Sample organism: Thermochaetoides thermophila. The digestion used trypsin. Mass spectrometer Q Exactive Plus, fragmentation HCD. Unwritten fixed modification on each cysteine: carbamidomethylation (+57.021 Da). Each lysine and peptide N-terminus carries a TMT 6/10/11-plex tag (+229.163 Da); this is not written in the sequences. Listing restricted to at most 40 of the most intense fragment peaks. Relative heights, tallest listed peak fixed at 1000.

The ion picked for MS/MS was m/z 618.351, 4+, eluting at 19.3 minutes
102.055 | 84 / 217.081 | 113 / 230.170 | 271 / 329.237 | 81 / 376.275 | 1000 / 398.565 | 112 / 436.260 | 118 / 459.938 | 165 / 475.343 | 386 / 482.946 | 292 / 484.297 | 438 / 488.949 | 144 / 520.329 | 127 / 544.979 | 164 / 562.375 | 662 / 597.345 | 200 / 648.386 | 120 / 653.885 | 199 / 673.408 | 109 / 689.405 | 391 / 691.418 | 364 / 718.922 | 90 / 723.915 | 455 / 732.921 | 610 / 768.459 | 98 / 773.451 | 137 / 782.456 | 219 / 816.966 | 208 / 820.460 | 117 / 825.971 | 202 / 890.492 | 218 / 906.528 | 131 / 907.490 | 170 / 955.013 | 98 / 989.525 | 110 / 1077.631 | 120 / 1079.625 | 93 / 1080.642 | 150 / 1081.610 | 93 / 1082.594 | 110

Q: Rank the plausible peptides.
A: GHWKPELASVSEESVK (confidence 0.99)

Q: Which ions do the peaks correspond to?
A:
376.275	y1
562.375	y3
732.921	b9(2+)
723.915	b9-18(2+)
484.297	b4(2+)
689.405	b8(2+)
475.343	y2
691.418	y4
230.170	intact tag
782.456	b10(2+)
890.492	b12(2+)
816.966	b11-18(2+)
825.971	b11(2+)
597.345	b6(2+)
653.885	b7(2+)
907.490	y6
459.938	b8(3+)
488.949	b9(3+)
773.451	b10-18(2+)
436.260	b7(3+)
820.460	y5
217.081	int. SE
398.565	b6(3+)
989.525	y7-17
673.408	y4-18
955.013	b13(2+)
102.055	imm E

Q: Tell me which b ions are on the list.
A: b4, b6, b7, b8, b9, b10, b11, b12 and b13.